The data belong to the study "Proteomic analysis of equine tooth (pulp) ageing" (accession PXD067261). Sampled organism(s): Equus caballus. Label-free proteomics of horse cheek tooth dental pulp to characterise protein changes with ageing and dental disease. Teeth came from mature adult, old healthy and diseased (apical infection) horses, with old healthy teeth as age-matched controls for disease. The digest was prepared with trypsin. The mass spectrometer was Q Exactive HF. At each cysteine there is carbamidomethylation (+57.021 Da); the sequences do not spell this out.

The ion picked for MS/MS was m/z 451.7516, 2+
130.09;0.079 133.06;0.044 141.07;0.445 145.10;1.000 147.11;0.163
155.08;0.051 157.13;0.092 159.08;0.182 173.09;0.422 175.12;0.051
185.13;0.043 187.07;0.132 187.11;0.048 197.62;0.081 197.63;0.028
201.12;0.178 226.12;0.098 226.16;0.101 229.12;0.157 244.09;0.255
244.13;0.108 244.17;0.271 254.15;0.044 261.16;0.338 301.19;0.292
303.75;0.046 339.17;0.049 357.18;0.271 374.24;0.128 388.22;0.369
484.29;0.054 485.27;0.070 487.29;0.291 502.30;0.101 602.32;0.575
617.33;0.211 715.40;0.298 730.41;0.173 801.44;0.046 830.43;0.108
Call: TALDQINK
Estimated probability: 99%
Close rivals: none
PTMs: none
Chemical formula: C38H67N11O14
Theoretical neutral mass: 901.4869 Da
Precursor error: +1.9 ppm
Bonds covered: 7 of 7
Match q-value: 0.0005
Source protein: Histidine-rich glycoprotein (hrg, A0A915VF08)
Protein positions: 36-43
Taxon: Equus caballus
Precursor neutral mass: 901.489 Da
Identified fragments:
mz,ion
145.10,a2
173.09,b2
261.16,y2
357.18,int LDQ
617.33,y5
730.41,y6
147.11,y1
374.24,y3
244.13,y2-NH3
502.30,y4
130.09,y1-NH3
485.27,y4-NH3
484.29,y4-H2O
155.08,b2-H2O
801.44,y7